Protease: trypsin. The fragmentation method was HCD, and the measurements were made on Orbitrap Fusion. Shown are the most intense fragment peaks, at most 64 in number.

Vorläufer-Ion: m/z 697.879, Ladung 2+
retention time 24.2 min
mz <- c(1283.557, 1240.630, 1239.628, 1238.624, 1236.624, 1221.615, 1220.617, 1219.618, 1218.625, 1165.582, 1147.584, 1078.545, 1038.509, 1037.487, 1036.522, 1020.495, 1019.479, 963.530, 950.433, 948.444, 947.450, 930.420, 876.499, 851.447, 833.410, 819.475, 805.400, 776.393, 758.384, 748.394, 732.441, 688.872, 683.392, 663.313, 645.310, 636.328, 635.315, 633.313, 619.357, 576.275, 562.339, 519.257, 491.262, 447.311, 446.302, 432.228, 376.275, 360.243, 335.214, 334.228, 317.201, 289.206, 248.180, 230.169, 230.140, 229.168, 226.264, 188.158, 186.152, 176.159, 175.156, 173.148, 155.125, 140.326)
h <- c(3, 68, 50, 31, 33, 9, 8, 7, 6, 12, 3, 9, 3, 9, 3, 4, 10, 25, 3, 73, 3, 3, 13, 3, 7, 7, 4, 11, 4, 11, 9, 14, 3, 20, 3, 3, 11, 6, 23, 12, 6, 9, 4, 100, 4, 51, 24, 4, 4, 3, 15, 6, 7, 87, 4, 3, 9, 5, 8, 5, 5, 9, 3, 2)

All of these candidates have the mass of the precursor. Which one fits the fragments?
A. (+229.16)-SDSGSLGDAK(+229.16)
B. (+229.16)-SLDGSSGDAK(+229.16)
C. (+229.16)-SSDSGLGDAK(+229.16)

A. Matched ions (b and y): 18 for A, 10 for B and 14 for C.

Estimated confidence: 99%
Fragment matches: y2 447.311, intact tag 230.169, b8 948.444, b2 432.228, y8 963.530, y1 376.275, y4 619.357, b5 663.313, b1 317.201, parent-H2O++ 688.872, y7 876.499, b4 576.275, b6 776.393, a5 635.315, b9 1019.479, y5 732.441, b3 519.257, y9 1078.545, b7 833.410, y6 819.475, y3 562.339, a1 289.206, b6-H2O 758.384, a3 491.262, b5-H2O 645.310